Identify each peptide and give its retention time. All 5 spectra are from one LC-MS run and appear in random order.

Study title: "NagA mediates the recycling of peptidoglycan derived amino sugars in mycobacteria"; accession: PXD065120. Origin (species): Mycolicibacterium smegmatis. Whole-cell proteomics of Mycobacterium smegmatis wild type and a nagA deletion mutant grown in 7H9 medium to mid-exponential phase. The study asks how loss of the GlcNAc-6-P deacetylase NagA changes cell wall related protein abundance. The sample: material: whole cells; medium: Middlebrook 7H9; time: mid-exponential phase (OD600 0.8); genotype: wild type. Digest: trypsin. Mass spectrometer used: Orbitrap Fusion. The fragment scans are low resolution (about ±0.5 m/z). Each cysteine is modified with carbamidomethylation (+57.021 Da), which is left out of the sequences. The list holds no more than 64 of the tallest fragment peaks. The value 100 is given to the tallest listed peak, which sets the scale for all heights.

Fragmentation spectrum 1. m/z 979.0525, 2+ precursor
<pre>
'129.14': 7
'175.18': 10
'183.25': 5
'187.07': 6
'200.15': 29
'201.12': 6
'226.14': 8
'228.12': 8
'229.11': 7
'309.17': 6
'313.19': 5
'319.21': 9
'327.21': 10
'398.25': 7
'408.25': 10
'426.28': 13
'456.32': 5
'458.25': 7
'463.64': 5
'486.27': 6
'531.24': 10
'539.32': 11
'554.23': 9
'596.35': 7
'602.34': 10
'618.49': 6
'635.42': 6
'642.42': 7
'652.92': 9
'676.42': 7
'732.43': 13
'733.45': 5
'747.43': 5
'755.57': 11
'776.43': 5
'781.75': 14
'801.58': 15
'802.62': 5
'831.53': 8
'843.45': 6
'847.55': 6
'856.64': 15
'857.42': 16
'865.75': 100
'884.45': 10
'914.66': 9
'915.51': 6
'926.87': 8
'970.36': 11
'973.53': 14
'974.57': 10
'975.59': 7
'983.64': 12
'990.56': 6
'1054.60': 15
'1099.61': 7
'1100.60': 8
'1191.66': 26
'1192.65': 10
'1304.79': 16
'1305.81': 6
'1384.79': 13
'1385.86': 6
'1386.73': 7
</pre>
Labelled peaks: 486.27 is y6 | 642.42 is y7 | 755.57 is y8 | 884.45 is y9 | 983.64 is y10 | 1054.60 is y11 | 1191.66 is y12 | 596.35 is y12^2 | 1304.79 is y13 | 652.92 is y13^2 | 781.75 is y16^2 | 865.75 is y18^2 | 228.12 is b2 | 554.23 is b6 | 974.57 is b10 | 129.14 is y1-H2O | 1386.73 is y14-NH3 | 856.64 is y18-H2O^2 | 635.42 is b7-H2O | 200.15 is a2 or y2-H2O | 970.36 is prec-H2O^2 | 975.59 is b10 iso1 | 1192.65 is y12 iso1 | 1305.81 is y13 iso1
Leading candidate: NIPAGTVIHAVELRPGGGAK
Posterior probability: 0.99
Alternatives: n/a
RT (min): 46.3

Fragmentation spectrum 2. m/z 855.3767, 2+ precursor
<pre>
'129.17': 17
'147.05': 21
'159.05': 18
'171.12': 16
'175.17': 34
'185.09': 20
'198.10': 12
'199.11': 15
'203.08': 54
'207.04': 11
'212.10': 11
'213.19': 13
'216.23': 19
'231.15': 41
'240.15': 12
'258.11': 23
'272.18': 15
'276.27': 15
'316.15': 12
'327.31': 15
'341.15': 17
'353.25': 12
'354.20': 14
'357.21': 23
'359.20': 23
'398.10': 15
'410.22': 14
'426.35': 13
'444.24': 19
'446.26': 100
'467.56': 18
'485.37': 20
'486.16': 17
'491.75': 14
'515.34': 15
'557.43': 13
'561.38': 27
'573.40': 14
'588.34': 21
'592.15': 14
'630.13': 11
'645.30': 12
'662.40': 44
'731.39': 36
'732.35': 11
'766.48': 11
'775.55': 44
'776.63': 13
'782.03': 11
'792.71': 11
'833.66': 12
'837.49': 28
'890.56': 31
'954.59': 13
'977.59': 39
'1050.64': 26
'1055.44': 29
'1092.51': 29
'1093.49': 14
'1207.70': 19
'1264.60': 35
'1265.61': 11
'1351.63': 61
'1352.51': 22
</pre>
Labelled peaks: 175.17 is y1 | 276.27 is y2 | 561.38 is y5 | 662.40 is y6 | 775.55 is y7 | 890.56 is y8 | 977.59 is y9 | 1092.51 is y10 | 1207.70 is y11 | 1264.60 is y12 | 1351.63 is y13 | 231.15 is b2 | 359.20 is b3 | 731.39 is y14-H2O^2 | 213.19 is b2-H2O | 341.15 is b3-H2O | 203.08 is a2 | 446.26 is b4 or y4 | 776.63 is y7 iso1 | 1093.49 is y10 iso1 | 1265.61 is y12 iso1 | 1352.51 is y13 iso1
Leading candidate: TEQSGDDSDLTDGLTR
Posterior probability: 0.99
Alternatives: n/a
RT (min): 43.1

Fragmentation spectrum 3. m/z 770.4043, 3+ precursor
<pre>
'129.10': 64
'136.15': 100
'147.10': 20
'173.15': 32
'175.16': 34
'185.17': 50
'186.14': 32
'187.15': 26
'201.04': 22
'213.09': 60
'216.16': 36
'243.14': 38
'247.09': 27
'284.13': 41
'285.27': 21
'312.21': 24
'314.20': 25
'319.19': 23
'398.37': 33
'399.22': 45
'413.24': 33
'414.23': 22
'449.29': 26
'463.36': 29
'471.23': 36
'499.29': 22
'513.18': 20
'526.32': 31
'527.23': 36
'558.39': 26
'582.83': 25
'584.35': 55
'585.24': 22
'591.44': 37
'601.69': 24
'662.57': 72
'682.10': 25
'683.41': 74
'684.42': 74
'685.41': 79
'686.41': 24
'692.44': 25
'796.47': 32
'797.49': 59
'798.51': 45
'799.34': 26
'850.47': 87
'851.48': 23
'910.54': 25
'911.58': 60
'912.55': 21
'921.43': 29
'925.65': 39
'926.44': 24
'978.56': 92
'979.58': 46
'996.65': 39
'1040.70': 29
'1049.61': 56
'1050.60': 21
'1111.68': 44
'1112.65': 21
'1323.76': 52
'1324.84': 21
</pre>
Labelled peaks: 147.10 is y1 | 319.19 is y3 | 591.44 is y6 | 692.44 is y7 | 850.47 is y9 | 921.43 is y10 | 978.56 is y11 | 1049.61 is y12 | 129.10 is b2 | 471.23 is b5 | 584.35 is b6 | 683.41 is b7 | 796.47 is b8 | 925.65 is b9 | 463.36 is b9^2 | 996.65 is b10 | 136.15 is imm(Y) | 585.24 is b6 iso1 | 851.48 is y9 iso1 | 979.58 is y11 iso1 | 1050.60 is y12 iso1
Leading candidate: AGKDVLVLEAYTAGAGTTGNTTAK
Posterior probability: 0.99
Alternatives: n/a
RT (min): 58.7

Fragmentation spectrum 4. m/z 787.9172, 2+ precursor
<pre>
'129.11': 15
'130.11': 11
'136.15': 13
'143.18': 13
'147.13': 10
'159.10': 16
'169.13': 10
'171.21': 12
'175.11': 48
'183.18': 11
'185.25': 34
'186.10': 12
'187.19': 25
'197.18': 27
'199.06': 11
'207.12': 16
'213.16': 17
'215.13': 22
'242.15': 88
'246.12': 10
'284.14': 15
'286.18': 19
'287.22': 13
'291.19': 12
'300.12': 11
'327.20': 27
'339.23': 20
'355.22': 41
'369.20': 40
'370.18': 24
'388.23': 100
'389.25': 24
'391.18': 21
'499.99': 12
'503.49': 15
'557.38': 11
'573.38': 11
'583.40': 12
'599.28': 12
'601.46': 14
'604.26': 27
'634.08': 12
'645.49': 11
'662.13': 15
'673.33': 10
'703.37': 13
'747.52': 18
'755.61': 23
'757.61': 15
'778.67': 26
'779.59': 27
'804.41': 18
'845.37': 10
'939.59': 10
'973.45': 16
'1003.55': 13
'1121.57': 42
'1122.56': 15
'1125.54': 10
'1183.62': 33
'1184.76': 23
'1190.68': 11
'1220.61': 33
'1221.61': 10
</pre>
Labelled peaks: 147.13 is y1 | 291.19 is y3 | 388.23 is y4 | 604.26 is y6 | 703.37 is y7 | 804.41 is y8 | 1121.57 is y11 | 1220.61 is y12 | 143.18 is b2 | 242.15 is b3 | 355.22 is b4 | 129.11 is y1-H2O | 327.20 is a4 | 389.25 is y4 iso1 | 1122.56 is y11 iso1 | 1221.61 is y12 iso1
Leading candidate: AAVIVSETTVTDPSGK
Posterior probability: 0.99
Alternatives: n/a
RT (min): 45.1

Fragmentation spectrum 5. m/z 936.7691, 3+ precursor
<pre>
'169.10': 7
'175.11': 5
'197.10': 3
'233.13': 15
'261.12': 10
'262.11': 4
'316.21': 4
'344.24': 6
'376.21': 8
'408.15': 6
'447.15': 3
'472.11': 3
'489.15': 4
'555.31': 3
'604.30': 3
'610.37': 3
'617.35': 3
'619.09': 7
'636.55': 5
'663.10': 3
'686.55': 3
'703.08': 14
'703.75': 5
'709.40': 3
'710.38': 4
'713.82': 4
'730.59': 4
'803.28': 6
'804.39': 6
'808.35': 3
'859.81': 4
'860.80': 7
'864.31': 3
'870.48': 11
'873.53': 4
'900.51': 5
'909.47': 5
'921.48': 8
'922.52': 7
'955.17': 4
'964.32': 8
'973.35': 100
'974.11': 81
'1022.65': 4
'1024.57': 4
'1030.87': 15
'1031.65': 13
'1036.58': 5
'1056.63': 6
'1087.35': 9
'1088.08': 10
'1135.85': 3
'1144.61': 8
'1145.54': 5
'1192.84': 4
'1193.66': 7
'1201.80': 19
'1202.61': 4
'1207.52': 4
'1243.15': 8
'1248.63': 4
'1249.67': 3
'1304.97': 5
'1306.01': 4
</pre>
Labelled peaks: 175.11 is y1 | 447.15 is y5 | 610.37 is y6 | 709.40 is y7 | 808.35 is y8 | 921.48 is y9 | 1036.58 is y10 | 1248.63 is y12 | 973.35 is y18^2 | 1030.87 is y19^2 | 1087.35 is y20^2 | 261.12 is b2 | 408.15 is b3 | 864.31 is b7 | 316.21 is y3-NH3 | 233.13 is a2 | 703.08 is y13^2 or b12^2 | 1249.67 is y12 iso1
Leading candidate: M[Oxidation]LM[Oxidation]NNLDPENAERPDDLVVYGGTGR
Posterior probability: 0.99
Alternatives: n/a
RT (min): 65.2